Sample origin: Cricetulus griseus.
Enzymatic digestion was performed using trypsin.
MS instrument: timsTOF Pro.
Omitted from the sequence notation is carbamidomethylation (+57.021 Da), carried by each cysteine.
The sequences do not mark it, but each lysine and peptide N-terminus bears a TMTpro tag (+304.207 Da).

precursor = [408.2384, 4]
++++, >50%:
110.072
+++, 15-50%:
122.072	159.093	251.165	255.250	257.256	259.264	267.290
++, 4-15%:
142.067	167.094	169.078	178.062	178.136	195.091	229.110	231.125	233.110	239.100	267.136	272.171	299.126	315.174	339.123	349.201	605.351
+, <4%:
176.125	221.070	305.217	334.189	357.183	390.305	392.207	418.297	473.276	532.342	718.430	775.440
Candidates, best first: {"LNWGHIPVHPR": 0.99}
Molecular formula: C70[13C]7H117N21[15N]2O16
Precursor error: +1.3 ppm
Explained intensity: 38%
Bond coverage: 5 of 10
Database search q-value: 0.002
Source protein: Basement membrane-specific heparan sulfate proteoglycan core protein (Hspg2, A0A8C2N3A8)
Location: 442-452
Protein's organism: Cricetulus griseus
Residues the ladder does not order: W3-G4, H5-I6, P7-H9, P10-R11
Peak assignments: y2 +PR at 272.171, y5 +PVH at 605.351, b1 +L at 418.297, b2 +N at 532.342, b4 +WG at 775.440, y3-17 at 392.207, a1 at 390.305, internal PVH at 334.189, imm H at 110.072, imm W at 159.093